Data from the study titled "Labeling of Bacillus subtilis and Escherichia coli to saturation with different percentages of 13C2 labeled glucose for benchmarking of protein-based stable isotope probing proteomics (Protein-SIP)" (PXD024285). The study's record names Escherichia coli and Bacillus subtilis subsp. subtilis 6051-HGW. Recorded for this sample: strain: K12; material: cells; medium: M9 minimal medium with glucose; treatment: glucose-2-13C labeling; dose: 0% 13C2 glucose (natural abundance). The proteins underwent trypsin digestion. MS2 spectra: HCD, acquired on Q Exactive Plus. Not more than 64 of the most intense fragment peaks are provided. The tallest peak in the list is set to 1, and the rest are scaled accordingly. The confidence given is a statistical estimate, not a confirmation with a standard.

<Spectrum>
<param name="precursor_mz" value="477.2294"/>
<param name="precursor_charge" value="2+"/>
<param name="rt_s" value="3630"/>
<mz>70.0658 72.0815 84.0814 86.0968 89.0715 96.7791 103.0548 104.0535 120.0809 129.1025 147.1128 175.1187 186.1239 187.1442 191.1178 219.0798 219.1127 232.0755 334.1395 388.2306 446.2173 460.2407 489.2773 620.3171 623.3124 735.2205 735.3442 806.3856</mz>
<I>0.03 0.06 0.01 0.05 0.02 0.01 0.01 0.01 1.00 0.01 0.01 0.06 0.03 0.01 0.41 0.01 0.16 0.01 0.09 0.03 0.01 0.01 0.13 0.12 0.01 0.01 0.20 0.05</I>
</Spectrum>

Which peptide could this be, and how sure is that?
1. FADMTNVR (prob. 99%)

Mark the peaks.
- imm(V), 72.08
- imm(M), 104.05
- imm(F), 120.08
- y1, 175.12
- a2, 191.12
- b2, 219.11
- b3, 334.14
- y3, 388.23
- y4, 489.28
- y5, 620.32
- y6, 735.34
- y7, 806.39

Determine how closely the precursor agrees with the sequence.
Referenced to the computed m/z of 477.2291, the error is +0.6 ppm.